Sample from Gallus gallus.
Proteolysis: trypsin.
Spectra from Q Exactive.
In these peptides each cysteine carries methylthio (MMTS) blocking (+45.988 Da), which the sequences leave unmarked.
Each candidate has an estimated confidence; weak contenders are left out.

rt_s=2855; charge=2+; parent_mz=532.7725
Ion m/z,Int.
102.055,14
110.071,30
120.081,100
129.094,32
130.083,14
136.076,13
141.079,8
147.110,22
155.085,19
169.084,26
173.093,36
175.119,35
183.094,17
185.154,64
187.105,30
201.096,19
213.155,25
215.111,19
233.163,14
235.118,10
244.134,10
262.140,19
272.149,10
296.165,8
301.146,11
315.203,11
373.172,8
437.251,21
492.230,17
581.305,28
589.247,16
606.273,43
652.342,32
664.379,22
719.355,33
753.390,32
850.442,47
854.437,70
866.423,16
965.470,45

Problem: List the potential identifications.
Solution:
1. VDGENIYVR, probability 0.99

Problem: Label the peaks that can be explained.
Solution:
y1 175.119
y3 437.251
y5 664.379
y7 850.442
y8 965.470
a2 187.105
Imm-E 102.055
Imm-Y 136.076
Probably mixed in: EAFLNTEDK (2+, m/z 533.76): y2 262.140, y4 492.230, y5 606.273, y6 719.355, y7 866.423